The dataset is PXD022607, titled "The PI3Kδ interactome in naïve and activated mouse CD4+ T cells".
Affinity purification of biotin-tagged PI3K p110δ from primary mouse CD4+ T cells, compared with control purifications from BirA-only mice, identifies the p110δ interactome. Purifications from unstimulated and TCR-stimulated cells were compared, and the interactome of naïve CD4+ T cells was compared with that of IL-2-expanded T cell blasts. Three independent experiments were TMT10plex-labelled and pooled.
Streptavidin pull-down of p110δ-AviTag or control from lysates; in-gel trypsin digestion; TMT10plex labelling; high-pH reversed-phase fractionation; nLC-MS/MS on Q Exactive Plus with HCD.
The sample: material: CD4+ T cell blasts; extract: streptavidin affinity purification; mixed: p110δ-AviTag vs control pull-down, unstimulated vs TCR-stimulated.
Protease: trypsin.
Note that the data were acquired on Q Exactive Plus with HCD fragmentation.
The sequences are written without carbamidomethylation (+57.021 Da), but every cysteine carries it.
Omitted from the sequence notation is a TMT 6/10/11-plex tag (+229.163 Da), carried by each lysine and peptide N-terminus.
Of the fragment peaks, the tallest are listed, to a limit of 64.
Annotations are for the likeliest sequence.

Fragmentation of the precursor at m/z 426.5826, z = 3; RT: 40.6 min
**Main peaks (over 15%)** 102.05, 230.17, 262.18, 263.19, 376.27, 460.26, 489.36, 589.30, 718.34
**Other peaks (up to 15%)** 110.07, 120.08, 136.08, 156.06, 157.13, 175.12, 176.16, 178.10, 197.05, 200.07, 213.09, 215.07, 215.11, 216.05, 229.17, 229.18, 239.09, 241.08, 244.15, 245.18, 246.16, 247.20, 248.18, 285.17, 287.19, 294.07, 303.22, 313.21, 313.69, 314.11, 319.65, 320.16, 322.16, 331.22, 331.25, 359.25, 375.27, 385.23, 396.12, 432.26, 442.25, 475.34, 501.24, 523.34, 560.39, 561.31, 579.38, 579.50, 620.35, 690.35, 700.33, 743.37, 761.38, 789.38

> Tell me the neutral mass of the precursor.
Computed: 1276.726 Da. Method: (m/z − 1.00728) × 3.

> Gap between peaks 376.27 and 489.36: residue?
The separation is 113.09, consistent with leucine or isoleucine (L/I) at residue mass 113.08.

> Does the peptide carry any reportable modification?
No.

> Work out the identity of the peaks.
y1	376.27
intact tag	230.17
b4	718.34
b3	589.30
y2	489.36
b2	460.26
immonium E	102.05
y2^2+	245.18
a4	690.35
b5	789.38
y3	560.39
b1	331.22
a3	561.31
a2	432.26
a5	761.38
a1	303.22
y1-NH3	359.25
b4-H2O	700.33
b2-H2O	442.25

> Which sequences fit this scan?
TEEEALK
Chance of being right: 0.99

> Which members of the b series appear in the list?
b1, b2, b3, b4 and b5.

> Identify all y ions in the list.
y1, y2 and y3.